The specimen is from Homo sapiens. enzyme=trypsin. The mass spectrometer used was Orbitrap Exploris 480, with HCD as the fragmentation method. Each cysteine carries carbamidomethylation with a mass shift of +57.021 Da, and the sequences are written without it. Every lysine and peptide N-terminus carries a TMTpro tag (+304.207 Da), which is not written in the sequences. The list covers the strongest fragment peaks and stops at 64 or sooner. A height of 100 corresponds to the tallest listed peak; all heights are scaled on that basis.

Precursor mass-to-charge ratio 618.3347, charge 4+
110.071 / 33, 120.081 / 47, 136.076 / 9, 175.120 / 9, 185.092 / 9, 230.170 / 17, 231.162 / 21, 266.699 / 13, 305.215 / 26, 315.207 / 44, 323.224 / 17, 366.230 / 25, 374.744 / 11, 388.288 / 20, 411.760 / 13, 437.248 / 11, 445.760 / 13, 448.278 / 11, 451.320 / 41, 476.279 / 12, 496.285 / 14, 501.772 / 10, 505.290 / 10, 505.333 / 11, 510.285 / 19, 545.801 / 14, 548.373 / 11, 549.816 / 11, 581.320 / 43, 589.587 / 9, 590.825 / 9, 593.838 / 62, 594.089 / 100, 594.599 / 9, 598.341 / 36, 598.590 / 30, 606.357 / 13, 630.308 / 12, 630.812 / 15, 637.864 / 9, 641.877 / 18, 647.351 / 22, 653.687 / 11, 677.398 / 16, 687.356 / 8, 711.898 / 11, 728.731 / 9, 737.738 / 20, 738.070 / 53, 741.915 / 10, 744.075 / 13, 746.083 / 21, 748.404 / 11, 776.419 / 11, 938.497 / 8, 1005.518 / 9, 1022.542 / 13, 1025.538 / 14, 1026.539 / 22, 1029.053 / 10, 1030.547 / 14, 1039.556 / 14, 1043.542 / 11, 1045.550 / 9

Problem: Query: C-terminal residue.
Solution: K, that is, lysine.

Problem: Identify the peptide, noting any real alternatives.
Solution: RVS[+79.9663]FNEAALFEQSRK (almost certain)

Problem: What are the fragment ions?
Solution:
* 120.081 = immonium F
* 231.162 = b1 2+
* 305.215 = intact tag
* 315.207 = b3-H3PO4 2+
* 411.760 = y4 2+
* 445.760 = b5-H3PO4 2+
* 451.320 = y1
* 476.279 = y5 2+
* 510.285 = b6-H3PO4 2+
* 545.801 = b7-H3PO4 2+
* 549.816 = y6 2+
* 581.320 = b8-H3PO4 2+
* 593.838 = precursor-H3PO4 4+
* 594.089 = precursor-H3PO4 4+ M+1
* 606.357 = y7 2+
* 630.308 = b8 2+
* 630.812 = b8 2+ M+1
* 637.864 = b9-H3PO4 2+
* 641.877 = y8 2+
* 677.398 = y9 2+
* 741.915 = y10 2+

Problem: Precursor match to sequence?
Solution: Calculation gives m/z 618.3329, hence an error of +2.8 ppm.

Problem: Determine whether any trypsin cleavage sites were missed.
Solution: It contains 2, located after R1 and R14.

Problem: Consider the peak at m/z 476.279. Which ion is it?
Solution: m/z 476.279 is assigned as y5 2+, that is, the last 5 residues (EQSRK), charge 2+.

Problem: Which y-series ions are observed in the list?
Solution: y1, y4, y5, y6, y7, y8, y9 and y10.